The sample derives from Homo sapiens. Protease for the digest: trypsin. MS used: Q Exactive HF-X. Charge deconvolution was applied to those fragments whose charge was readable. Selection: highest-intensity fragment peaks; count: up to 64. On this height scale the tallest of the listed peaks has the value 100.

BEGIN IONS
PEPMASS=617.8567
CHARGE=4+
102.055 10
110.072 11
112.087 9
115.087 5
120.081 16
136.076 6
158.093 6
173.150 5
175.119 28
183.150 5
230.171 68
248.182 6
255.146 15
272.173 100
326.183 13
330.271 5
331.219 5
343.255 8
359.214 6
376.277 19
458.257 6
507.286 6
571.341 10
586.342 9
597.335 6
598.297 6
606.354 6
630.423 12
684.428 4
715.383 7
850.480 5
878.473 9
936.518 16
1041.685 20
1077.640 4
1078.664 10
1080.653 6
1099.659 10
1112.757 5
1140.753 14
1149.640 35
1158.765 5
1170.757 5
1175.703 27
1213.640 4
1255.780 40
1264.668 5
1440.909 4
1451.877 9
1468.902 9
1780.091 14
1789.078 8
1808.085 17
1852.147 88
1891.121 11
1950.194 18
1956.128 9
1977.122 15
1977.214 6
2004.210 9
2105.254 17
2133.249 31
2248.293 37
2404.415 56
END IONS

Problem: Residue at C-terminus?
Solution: Arginine, written R.

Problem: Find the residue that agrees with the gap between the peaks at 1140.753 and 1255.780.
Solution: Delta = 115.027; match: asparagine (N) with deamidation (residue mass 115.027).

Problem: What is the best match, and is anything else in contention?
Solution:
1) [TMT6plex]-GNGLIK[TMT6plex]VN[Deamidated]GRPLEM[Oxidation]IEPR	95%

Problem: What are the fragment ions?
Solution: 175.12 y1 | 272.17 y2 | 1213.64 y10 | 458.26 b3 | 571.34 b4 | 684.43 b5 | 1041.69 b6 | 1140.75 b7 | 1255.78 b8 | 1468.90 b10 | 1808.09 b13 | 158.09 y1-NH3 | 255.15 y2-NH3 | 597.34 y5-CH4SO | 936.52 y8-CH4SO | 1149.64 y10-CH4SO | 1264.67 y11-CH4SO | 1451.88 b10-NH3 | 1891.12 b14-CH4SO | 2004.21 b15-CH4SO | 2133.25 b16-CH4SO | 1112.76 a7 | 1440.91 a10 | 1780.09 a13 | 102.06 imm E | 112.09 imm R-NH3 | 230.17 whole tag

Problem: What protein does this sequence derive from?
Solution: Small ribosomal subunit protein uS9 (RPS16, P62249), residues 28 to 45.

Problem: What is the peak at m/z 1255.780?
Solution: The peak at m/z 1255.780 is assigned to b8, which represents the first 8 residues (GNGLIKVN), charge 1+.

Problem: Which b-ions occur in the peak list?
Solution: b3, b4, b5, b6, b7, b8, b10 and b13.

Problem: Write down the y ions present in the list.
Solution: y1, y2 and y10.